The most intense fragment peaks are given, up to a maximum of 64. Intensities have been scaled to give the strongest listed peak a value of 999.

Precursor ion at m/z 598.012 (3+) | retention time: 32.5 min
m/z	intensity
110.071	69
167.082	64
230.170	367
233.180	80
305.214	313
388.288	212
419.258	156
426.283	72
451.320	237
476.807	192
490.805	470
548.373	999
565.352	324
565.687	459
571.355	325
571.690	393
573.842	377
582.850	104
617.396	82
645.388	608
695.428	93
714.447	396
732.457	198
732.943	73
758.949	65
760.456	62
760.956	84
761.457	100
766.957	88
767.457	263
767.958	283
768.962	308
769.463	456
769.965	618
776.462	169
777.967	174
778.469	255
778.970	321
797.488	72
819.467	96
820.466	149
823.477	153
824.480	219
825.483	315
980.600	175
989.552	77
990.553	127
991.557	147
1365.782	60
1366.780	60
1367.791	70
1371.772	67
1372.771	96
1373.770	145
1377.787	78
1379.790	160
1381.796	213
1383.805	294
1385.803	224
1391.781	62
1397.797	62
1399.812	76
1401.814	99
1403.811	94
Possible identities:
- (+304.21)-NK(+304.21)EPS(+79.97)PK(+304.21)	0.99
Modifications: a TMTpro tag on the N-terminus, a TMTpro tag on K2, phosphorylation on S5 and a TMTpro tag on K7 | Calculated monoisotopic mass: 1791.0113 Da | Matched intensity: 32% | Bond coverage: 5 of 6 | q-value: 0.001 | Protein: Unconventional myosin-IXa (MYO9A, B2RTY4) | Protein's organism: Homo sapiens | Measured neutral mass: 1791.014 Da | Termini: one end was not made by the enzyme | Stretches of unproven order: P4-S5
Fragment ions: y1 at 451.320; y2 at 548.373; y6 at 1373.770; b1 at 419.258; b2(2+) at 426.283; b3 at 980.600; b3(2+) at 490.805; y3-98 at 617.396; y4-98 at 714.447; b5-98(2+) at 573.842; p-98(3+) at 565.352; cleaved tag at 305.214; p-98(3+) M+1 at 565.687

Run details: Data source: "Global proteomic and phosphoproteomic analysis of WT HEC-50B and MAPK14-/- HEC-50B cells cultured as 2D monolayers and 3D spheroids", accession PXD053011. The specimen is from Homo sapiens. Conditions of this sample: strain: HEC-50B; material: cells; time: 12 days culture; extract: phosphopeptides (Fe-NTA enrichment); mixed conditions: wild type and MAPK14 knockout, 2D monolayer and 3D spheroid; fraction: 4. The proteins underwent trypsin digestion. Mass spectrometer Orbitrap Exploris 480, fragmentation HCD.